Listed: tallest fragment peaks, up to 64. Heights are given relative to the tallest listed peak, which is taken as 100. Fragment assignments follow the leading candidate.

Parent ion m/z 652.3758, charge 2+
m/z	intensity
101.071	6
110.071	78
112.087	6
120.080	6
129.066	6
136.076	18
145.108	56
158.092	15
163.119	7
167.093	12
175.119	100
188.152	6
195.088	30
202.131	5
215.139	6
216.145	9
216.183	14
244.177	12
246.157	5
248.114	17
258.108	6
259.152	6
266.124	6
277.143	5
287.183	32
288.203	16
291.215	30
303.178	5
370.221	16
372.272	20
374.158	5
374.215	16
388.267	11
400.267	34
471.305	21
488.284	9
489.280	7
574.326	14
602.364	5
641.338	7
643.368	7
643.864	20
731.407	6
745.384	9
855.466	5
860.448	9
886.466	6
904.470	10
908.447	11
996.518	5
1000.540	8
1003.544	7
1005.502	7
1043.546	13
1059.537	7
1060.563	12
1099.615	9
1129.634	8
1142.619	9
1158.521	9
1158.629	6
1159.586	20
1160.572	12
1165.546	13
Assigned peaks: 175.12 -> y1, 145.11 -> whole tag, 643.86 -> precursor-NH3 2+, 158.09 -> y1-NH3, 216.18 -> a1, 1043.55 -> y9-NH3, 244.18 -> b1, 860.45 -> b7, 1129.63 -> b9, 489.28 -> b4, 643.37 -> precursor-H2O 2+, 731.41 -> b6, 112.09 -> R-NH3 immonium, 602.36 -> b5, 855.47 -> y7-NH3
Top candidate: (+144.10)-VSTGLEELRR
P(correct): 99%
Also possible: -
PTMs: an iTRAQ 4-plex tag on the N-terminus
Theoretical neutral mass: 1302.7377 Da
Bond coverage: 6 of 9

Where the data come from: Derived from Mus musculus. Recorded for this sample: material: sperm; itraq mix: Cmtm4 knockout and wild type. The proteins had been digested by trypsin. Mass spectrometer: Q Exactive.